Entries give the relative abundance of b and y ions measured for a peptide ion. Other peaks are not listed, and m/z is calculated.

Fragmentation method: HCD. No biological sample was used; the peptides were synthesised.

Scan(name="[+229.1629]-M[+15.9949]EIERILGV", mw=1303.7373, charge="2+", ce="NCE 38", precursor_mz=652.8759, peakList=[(118.086, 178, "y1"), (175.108, 777, "y2"), (288.192, 466, "y3"), (377.206, 377, "b1"), (401.276, 89, "y4"), (452.742, 777, "b5++"), (506.248, 355, "b2"), (509.284, 222, "b6++"), (557.377, 999, "y5"), (565.826, 244, "b7++"), (594.336, 244, "b8++"), (619.332, 644, "b3"), (686.420, 355, "y6"), (748.375, 222, "b4"), (799.504, 866, "y7"), (928.546, 977, "y8")])

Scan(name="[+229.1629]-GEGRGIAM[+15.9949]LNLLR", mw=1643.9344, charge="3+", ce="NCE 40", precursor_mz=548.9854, peakList=[(175.119, 999, "y1"), (287.192, 59, "b1"), (288.203, 83, "y2"), (315.182, 238, "b4++"), (343.693, 71, "b5++"), (400.235, 36, "b6++"), (401.287, 83, "y3"), (416.234, 214, "b2"), (435.753, 131, "b7++"), (473.256, 95, "b3"), (509.271, 155, "b8++"), (515.330, 262, "y4"), (565.813, 59, "b9++"), (622.835, 274, "b10++"), (628.414, 285, "y5"), (679.377, 59, "b11++"), (679.882, 48, "y12++"), (686.378, 24, "b5"), (735.919, 24, "b12++"), (775.449, 24, "y6"), (799.462, 12, "b6"), (846.487, 36, "y7"), (870.500, 24, "b7")])

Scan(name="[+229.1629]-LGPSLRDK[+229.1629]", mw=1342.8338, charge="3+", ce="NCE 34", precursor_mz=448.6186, peakList=[(324.206, 50, "y3++"), (343.254, 330, "b1"), (376.276, 649, "y1"), (380.748, 80, "y4++"), (400.276, 689, "b2"), (427.276, 460, "b6++"), (472.790, 110, "y6++"), (484.790, 360, "b7++"), (491.303, 879, "y2"), (501.301, 699, "y7++"), (584.361, 999, "b4"), (697.445, 160, "b5")])

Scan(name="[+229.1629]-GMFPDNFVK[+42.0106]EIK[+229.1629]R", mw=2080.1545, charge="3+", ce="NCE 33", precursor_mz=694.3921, peakList=[(175.119, 210, "y1"), (266.692, 20, "y2++"), (287.192, 70, "b1"), (323.234, 160, "y3++"), (387.755, 20, "y4++"), (418.232, 170, "b2"), (472.808, 50, "y5++"), (522.342, 20, "y6++"), (532.377, 20, "y2"), (565.301, 270, "b3"), (595.877, 50, "y7++"), (645.461, 20, "y3"), (652.898, 999, "y8++"), (710.411, 30, "y9++"), (758.938, 320, "y10++"), (774.503, 40, "y4"), (777.380, 370, "b5"), (832.472, 130, "y11++"), (891.423, 140, "b6"), (897.992, 50, "y12++"), (944.609, 70, "y5"), (954.029, 160, "b12++"), (1038.492, 70, "b7"), (1043.677, 30, "y6"), (1137.560, 60, "b8"), (1307.666, 20, "b9"), (1516.869, 30, "y10")])

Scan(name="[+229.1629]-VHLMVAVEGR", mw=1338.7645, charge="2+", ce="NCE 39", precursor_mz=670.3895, peakList=[(175.119, 390, "y1"), (232.140, 949, "y2"), (329.239, 999, "b1"), (361.183, 80, "y3"), (405.249, 440, "b5++"), (440.767, 370, "b6++"), (460.251, 60, "y4"), (466.298, 659, "b2"), (490.302, 20, "b7++"), (506.274, 200, "y9++"), (531.289, 200, "y5"), (554.823, 20, "b8++"), (579.382, 430, "b3"), (630.357, 230, "y6"), (710.422, 420, "b4"), (761.397, 579, "y7"), (809.490, 240, "b5"), (874.482, 519, "y8"), (880.528, 310, "b6"), (979.596, 100, "b7"), (1011.540, 879, "y9"), (1108.639, 60, "b8")])

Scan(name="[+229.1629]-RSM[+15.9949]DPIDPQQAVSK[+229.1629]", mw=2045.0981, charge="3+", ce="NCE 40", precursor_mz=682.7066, peakList=[(193.639, 17, "b1++"), (237.155, 34, "b2++"), (310.673, 17, "b3++"), (368.186, 677, "b4++"), (376.276, 339, "y1"), (386.271, 51, "b1"), (416.713, 85, "b5++"), (463.308, 999, "y2"), (473.255, 51, "b6++"), (530.768, 745, "b7++"), (562.376, 610, "y3"), (579.295, 17, "b8++"), (620.339, 34, "b3"), (633.413, 643, "y4"), (643.324, 34, "b9++"), (707.353, 34, "b10++"), (735.366, 203, "b4"), (761.472, 339, "y5"), (889.530, 68, "y6"), (945.503, 34, "b6"), (986.583, 440, "y7"), (1060.529, 152, "b7"), (1101.610, 17, "y8"), (1285.641, 17, "b9"), (1311.747, 34, "y10")])

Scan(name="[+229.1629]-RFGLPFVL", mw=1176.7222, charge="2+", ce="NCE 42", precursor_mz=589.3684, peakList=[(132.102, 80, "y1"), (231.170, 110, "y2"), (352.226, 180, "b4++"), (378.239, 70, "y3"), (386.271, 80, "b1"), (400.753, 999, "b5++"), (474.287, 440, "b6++"), (475.292, 40, "y4"), (523.821, 60, "b7++"), (590.361, 80, "b3"), (703.445, 270, "b4"), (800.498, 60, "b5"), (947.566, 230, "b6")])

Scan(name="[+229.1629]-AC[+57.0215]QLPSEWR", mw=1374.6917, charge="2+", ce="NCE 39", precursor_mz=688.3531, peakList=[(175.119, 529, "y1"), (301.207, 260, "b1"), (361.198, 999, "y2"), (461.238, 220, "b2"), (490.241, 20, "y3"), (577.273, 20, "y4"), (589.297, 579, "b3"), (674.326, 150, "y5"), (702.381, 410, "b4"), (787.410, 50, "y6"), (799.433, 10, "b5"), (886.465, 60, "b6"), (915.468, 30, "y7"), (1015.508, 110, "b7"), (1075.499, 70, "y8"), (1201.587, 30, "b8")])

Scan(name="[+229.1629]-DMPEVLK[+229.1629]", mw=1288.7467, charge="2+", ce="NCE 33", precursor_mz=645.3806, peakList=[(345.197, 999, "b1"), (376.276, 529, "y1"), (407.765, 50, "y5++"), (473.286, 30, "y6++"), (476.238, 849, "b2"), (489.360, 280, "y2"), (573.290, 40, "b3"), (588.428, 240, "y3"), (702.333, 210, "b4"), (717.471, 60, "y4"), (801.401, 180, "b5"), (814.524, 639, "y5"), (914.485, 110, "b6"), (945.564, 210, "y6")])

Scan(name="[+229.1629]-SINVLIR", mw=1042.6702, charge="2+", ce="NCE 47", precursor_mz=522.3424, peakList=[(175.119, 849, "y1"), (288.203, 90, "y2"), (317.202, 280, "b1"), (401.287, 60, "y3"), (430.286, 280, "b2"), (500.355, 40, "y4"), (544.329, 999, "b3"), (614.398, 50, "y5"), (643.398, 350, "b4"), (727.482, 30, "y6"), (756.482, 60, "b5")])

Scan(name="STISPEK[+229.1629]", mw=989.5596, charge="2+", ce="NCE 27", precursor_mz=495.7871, peakList=[(189.087, 100, "b2"), (302.171, 50, "b3"), (345.205, 310, "y4++"), (376.276, 90, "y1"), (389.203, 260, "b4"), (401.747, 50, "y5++"), (505.318, 50, "y2"), (602.371, 999, "y3"), (689.403, 480, "y4"), (802.487, 50, "y5")])